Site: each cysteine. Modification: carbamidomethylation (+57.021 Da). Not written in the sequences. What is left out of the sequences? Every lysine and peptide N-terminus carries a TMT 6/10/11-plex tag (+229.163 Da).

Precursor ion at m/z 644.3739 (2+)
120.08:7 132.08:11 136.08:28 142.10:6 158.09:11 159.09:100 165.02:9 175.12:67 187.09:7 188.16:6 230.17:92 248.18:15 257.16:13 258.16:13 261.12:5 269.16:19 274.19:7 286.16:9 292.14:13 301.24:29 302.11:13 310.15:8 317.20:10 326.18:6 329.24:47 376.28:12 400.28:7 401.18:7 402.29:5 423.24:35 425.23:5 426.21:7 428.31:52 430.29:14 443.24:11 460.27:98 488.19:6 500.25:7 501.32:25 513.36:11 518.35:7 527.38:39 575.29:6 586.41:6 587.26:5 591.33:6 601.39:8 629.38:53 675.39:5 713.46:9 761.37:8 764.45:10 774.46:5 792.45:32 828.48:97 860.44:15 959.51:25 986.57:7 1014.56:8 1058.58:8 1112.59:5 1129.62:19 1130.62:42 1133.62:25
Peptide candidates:
1. VVVWDWVR, probability 0.99
Mods: only the fixed ones
Theoretical neutral mass: 1286.7338 Da
Intensity explained: 62%
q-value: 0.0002
Protein's organism: Homo sapiens
Fragment ions: y1-17 at 158.09, imm. W at 159.09, y1 at 175.12, tag ion at 230.17, y2-17 at 257.16, int VW-28 at 258.16, y2 at 274.19, int VW at 286.16, a1 at 301.24, int WD at 302.11, b1 at 329.24, int VWD at 401.18, b2 at 428.31, y3-17 at 443.24, y3 at 460.27, int WDW at 488.19, int VVWD at 500.25, b3 at 527.38, y4 at 575.29, int VWDW at 587.26, b4 at 713.46, y5 at 761.37, b5 at 828.48, y6 at 860.44, y7 at 959.51, a6 at 986.57, b6 at 1014.56

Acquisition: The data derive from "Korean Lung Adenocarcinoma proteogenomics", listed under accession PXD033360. Source organism: Homo sapiens. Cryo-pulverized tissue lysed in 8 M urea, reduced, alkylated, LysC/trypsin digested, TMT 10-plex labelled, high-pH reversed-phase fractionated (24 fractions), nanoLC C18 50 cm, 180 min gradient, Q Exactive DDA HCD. Sample details: material: lung tissue; clinical group: never-smoker lung adenocarcinoma without EGFR or ALK alteration; extract: tryptic peptides, high-pH reversed-phase fraction, global proteome; fraction: 24. The peptides come from proteins digested with trypsin. These are HCD spectra acquired on Q Exactive.